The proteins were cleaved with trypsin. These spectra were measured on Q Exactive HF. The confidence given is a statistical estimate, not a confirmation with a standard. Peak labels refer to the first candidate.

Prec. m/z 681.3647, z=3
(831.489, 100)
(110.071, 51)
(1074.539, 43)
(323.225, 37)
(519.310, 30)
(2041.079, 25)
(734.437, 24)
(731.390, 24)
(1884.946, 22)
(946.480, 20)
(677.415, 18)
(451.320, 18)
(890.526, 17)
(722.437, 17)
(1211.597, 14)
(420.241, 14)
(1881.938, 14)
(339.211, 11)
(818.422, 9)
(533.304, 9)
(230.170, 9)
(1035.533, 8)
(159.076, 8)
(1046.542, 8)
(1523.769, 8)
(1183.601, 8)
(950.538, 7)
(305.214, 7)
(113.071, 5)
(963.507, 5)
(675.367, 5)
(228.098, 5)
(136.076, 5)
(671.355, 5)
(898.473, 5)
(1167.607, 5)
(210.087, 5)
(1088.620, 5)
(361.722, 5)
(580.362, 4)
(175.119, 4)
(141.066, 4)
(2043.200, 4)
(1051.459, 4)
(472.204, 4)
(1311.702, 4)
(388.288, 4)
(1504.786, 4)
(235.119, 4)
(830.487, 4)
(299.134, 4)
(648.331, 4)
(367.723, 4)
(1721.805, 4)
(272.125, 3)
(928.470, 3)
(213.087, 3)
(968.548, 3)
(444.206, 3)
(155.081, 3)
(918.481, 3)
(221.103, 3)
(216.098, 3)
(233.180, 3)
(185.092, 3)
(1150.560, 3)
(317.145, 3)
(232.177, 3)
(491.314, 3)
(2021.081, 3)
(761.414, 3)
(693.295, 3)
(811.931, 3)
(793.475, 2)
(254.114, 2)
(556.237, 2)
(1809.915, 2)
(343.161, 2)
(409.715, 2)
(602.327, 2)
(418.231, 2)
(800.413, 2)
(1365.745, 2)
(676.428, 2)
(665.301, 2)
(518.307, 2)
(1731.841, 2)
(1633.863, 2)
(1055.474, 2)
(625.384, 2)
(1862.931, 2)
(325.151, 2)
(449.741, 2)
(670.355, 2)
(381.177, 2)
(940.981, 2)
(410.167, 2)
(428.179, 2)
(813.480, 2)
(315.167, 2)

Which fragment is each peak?
451.320  y1
580.362  y2
677.415  y3
339.211  y3^2+
734.437  y4
367.723  y4^2+
831.489  y5
968.548  y6
1311.702  y9
1523.769  y11
811.931  y12^2+
420.241  b1
519.310  b2
731.390  b4
818.422  b5
946.480  b6
1074.539  b7
1211.597  b8
813.480  y5-H2O
950.538  y6-H2O
800.413  b5-H2O
928.470  b6-H2O
491.314  a2
918.481  a6
1046.542  a7
1183.601  a8
675.367  p-H2O^3+
155.081  internal-PG
185.092  internal-PD-CO
213.087  internal-PD
216.098  internal-SQ
235.119  internal-HP
381.177  internal-PGPE
428.179  internal-PDSQ
556.237  internal-PDSQQ
693.295  internal-PDSQQH
110.071  imm(H)
305.214  intact tag

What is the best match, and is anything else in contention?
[TMTpro]-DVPDSQQHPGPEK[TMTpro]
Probability: 99%

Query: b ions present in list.
b1, b2, b4, b5, b6, b7 and b8.

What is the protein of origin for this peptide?
Bromodomain containing 4 (Brd4, D3ZGX8), residues 584 to 596.

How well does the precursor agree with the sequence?
Calc. m/z 681.3648, error -0.1 ppm.